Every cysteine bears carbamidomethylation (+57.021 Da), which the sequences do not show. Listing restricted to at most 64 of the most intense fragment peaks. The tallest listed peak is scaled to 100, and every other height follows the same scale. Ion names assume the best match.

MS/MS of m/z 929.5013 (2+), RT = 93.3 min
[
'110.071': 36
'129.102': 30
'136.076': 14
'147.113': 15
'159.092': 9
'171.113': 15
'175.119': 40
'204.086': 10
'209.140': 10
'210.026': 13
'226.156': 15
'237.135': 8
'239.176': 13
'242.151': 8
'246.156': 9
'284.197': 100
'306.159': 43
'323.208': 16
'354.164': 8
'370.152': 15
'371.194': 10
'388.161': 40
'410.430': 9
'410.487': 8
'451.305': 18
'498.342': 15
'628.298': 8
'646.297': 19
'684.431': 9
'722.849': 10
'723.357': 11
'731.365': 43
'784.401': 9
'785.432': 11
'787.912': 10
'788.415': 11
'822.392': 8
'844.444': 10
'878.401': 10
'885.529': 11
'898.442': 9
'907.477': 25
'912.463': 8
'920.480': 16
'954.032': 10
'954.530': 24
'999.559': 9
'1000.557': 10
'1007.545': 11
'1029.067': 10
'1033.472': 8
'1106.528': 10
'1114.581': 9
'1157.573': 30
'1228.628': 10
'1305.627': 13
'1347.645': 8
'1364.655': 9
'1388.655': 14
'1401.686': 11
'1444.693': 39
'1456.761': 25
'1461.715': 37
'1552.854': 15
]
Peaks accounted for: {"Y immonium": 136.076, "b2": 171.113, "y1": 175.119, "int. AGI": 242.151, "b3": 284.197, "y2": 306.159, "y5": 646.297, "y13-NH3^2+": 722.849, "y13-NH3^2+ 13C": 723.357, "y13^2+": 731.365, "y14^2+": 787.912, "y14^2+ 13C": 788.415, "y15^2+": 844.444, "y12-NH3": 1347.645, "y13-NH3": 1444.693, "y13": 1461.715, "b15": 1552.854}
Peptide: GIIIPAGITYGRPNEMR [0.90]
Molecular formula: C82H136N24O23S
Monoisotopic mass: 1856.9931 Da
Error: -2.7 ppm
Residues whose order the peaks leave open: G1-I2, P5-R12, P13-E15

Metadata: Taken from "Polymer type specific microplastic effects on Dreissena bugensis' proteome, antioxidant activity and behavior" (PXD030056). Organism of origin: Dreissena rostriformis bugensis. Sample details: material: digestive gland. Proteins were digested with trypsin. Instrument = Q Exactive HF-X.